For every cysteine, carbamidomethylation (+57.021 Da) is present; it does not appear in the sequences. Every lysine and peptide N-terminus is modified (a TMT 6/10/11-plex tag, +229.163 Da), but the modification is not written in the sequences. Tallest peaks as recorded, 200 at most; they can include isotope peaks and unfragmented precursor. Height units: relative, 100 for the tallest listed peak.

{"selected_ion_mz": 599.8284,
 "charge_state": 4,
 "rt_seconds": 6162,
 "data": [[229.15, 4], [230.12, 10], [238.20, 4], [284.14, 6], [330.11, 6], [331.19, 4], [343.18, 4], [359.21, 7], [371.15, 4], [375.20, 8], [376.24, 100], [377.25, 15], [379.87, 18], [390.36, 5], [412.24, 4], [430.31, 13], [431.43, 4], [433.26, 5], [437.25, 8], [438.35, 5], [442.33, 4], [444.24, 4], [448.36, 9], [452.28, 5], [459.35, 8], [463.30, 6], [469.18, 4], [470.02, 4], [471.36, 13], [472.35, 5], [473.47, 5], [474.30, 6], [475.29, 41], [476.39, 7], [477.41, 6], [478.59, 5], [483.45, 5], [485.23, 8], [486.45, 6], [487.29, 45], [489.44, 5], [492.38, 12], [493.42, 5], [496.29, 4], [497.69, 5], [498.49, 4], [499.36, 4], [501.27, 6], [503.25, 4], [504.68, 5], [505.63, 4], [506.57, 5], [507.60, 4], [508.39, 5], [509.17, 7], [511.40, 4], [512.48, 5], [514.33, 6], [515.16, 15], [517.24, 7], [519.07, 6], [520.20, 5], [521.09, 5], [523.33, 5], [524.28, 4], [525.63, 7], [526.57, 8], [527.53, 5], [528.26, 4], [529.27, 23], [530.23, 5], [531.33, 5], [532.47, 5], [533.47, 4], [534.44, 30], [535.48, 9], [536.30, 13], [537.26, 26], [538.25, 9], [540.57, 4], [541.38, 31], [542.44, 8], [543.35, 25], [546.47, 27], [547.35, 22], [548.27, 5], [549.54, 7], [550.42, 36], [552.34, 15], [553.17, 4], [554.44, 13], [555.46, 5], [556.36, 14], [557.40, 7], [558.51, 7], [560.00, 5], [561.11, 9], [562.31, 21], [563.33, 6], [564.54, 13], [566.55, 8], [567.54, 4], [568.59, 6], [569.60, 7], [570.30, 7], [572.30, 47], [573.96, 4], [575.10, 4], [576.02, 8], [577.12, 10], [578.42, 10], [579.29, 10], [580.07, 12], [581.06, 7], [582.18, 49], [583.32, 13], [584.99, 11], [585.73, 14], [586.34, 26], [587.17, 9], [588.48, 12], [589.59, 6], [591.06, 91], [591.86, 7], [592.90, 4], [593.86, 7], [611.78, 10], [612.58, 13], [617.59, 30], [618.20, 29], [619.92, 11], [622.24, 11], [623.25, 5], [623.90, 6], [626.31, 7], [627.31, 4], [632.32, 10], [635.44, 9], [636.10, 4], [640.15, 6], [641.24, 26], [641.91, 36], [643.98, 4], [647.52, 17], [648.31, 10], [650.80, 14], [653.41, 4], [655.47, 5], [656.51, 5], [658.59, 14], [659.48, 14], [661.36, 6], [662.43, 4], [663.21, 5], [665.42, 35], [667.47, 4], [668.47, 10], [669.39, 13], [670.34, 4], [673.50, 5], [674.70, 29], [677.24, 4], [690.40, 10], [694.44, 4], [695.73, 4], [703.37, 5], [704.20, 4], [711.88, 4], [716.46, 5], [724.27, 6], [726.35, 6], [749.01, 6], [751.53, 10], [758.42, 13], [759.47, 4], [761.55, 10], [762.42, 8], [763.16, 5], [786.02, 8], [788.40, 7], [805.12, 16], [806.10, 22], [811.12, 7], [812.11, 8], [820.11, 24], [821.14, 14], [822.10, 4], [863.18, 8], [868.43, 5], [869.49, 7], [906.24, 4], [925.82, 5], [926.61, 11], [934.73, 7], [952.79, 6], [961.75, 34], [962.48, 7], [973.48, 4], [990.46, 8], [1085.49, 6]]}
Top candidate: ISVGSDSDLVIWDPDAVK with a sodium ion in place of a proton (+21.982 Da) (unlocalised)
Confidence: probable, 90%
Source protein: Dihydropyrimidinase-related protein 3 (DPYSL3, Q14195)
Position in protein: 401-418
Species: Homo sapiens
Neutral mass: 2395.284 Da
Explained peaks: y(1) 376.24, y(2) 475.29, y(3) 546.47, y(4) 661.36, y(5) 758.42, y(5)^2+ 379.87, y(6)^2+ 448.36, y(7)^2+ 541.38, y(9)^2+ 647.52, y(11)^2+ 761.55, y(12)^2+ 805.12, b(1) 343.18, b(2) 430.31, b(4) 586.34, b(6) 788.40, b(8) 990.46, b(9)^2+ 552.34, b(11)^2+ 658.59, b(12)^2+ 751.53, b(13)^2+ 820.11, b(16)^2+ 961.75, y(1) isotope 377.25, b(2) isotope 431.43, y(2) isotope 476.39, b(4) isotope 587.17, y(5) isotope 759.47

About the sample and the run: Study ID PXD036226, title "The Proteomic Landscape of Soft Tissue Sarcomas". Species: Homo sapiens. Recorded for this sample: material: formalin-fixed paraffin-embedded tumour tissue; clinical group: soft tissue sarcoma; mixed: 10 sarcoma patient samples plus pooled reference; fraction: high-pH fraction 04. Peptides were generated by digestion with trypsin. Acquisition details: instrument Orbitrap Fusion Lumos, fragmentation CID. MS2 resolution: low (0.5 m/z tolerance).